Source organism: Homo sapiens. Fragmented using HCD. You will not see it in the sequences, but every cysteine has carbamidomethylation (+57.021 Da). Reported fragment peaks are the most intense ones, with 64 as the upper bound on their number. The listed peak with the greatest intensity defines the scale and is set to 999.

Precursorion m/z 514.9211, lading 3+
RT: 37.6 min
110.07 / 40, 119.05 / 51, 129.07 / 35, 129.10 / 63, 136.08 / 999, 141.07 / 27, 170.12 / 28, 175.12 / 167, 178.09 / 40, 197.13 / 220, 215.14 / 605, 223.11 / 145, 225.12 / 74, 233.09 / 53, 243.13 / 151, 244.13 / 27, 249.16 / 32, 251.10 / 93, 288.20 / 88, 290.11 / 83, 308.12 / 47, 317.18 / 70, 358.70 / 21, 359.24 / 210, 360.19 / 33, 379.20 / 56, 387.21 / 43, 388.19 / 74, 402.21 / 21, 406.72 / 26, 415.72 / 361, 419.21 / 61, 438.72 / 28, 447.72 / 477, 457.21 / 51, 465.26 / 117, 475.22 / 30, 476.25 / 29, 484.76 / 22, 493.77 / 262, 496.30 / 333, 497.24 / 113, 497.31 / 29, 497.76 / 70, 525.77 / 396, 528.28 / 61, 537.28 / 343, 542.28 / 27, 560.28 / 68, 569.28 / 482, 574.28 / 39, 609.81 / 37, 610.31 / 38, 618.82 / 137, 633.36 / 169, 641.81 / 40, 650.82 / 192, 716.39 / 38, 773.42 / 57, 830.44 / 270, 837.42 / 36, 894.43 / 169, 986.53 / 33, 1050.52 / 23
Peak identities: 175.12 y1 +R, 288.20 y2 +L, 359.24 y3 +A, 496.30 y4 +H, 633.36 y5 +H, 317.18 y5++, 837.42 y7 +GM[Oxidation], 419.21 y7++, 894.43 y8 +G, 447.72 y8++, 1050.52 y10 +GV, 525.77 y10++, 569.28 y11++ +S, 650.82 y12++ +Y, 243.13 b2 +EL, 716.39 y6-CH4SO, 773.42 y7-CH4SO, 387.21 y7-CH4SO++, 830.44 y8-CH4SO, 415.72 y8-CH4SO++, 986.53 y10-CH4SO, 493.77 y10-CH4SO++, 537.28 y11-CH4SO++, 560.28 y11-H2O++, 618.82 y12-CH4SO++, 641.81 y12-H2O++, 225.12 b2-H2O, 388.19 b3-H2O, 475.22 b4-H2O, 215.14 a2, 223.11 int YS-CO, 233.09 int YS-H2O, 251.10 int YS, 290.11 int YSG-H2O, 308.12 int YSG, 110.07 imm H, 136.08 imm Y
Proposed peptides:
- ELYSGVGGM[Oxidation]HHALR 99%
Precursor error: +0.4 ppm
Protein: tRNA (cytosine(38)-C(5))-methyltransferase (TRDMT1, O14717)
Protein's organism: Homo sapiens
Observed mass: 1541.741 Da
Order not fixed by the main ion series: E1-L2, G5-V6, G8-M9